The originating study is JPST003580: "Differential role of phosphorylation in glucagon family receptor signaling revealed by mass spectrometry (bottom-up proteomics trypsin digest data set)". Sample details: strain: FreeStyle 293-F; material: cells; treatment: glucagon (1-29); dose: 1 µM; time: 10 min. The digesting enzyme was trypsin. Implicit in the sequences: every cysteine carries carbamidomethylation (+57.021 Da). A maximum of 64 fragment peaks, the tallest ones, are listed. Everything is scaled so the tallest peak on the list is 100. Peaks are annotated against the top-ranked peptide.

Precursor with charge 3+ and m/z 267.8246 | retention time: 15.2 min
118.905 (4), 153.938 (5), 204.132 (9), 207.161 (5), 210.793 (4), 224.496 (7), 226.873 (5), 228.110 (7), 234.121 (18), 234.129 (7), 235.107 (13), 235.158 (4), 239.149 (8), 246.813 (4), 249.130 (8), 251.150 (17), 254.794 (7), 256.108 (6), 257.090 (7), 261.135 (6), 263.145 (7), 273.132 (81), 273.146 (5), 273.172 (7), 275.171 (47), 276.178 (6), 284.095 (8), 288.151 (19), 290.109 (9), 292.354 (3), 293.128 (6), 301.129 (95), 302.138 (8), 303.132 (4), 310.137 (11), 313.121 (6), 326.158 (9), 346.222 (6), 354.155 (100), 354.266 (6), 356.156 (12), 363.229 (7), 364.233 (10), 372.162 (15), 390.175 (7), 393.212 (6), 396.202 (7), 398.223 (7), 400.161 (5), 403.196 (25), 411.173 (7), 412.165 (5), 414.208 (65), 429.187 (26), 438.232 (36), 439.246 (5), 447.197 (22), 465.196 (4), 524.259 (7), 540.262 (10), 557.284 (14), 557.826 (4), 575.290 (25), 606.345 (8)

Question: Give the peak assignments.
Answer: 204.132 y2 | 275.171 y3 | 288.151 y5^2 | 346.222 b3-H2O | 364.233 b3 | 438.232 y4 | 575.290 y5

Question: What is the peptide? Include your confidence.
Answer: IIHYAGK
Estimated confidence: 0.95

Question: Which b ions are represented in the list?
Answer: b3.